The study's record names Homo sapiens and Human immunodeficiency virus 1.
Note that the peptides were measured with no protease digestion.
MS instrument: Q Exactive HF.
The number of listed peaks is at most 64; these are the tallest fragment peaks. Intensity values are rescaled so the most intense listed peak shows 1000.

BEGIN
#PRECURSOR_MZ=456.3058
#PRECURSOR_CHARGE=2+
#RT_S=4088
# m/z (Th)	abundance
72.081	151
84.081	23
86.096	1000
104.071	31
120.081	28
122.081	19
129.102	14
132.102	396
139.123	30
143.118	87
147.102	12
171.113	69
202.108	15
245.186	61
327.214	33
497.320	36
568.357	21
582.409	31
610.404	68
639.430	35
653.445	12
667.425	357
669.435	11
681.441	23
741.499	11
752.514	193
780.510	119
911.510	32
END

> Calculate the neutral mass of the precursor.
910.597 Da = 2 × (m/z − 1.00728).

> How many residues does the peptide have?
Number of residues: 9.

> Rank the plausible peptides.
VARLGLGLL
Est. probability: 0.95

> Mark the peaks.
immonium L/I (86.096); y1 (132.102); b7 (667.425); a8 (752.514); immonium V (72.081); b8 (780.510); a2 (143.118); b2 (171.113); b6 (610.404); y2 (245.186); b5 (497.320); a7 (639.430); b3 (327.214); a6 (582.409); y7 (741.499)

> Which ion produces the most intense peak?
The signal at m/z 86.096 corresponds to immonium L/I, namely the immonium ion of leucine or isoleucine.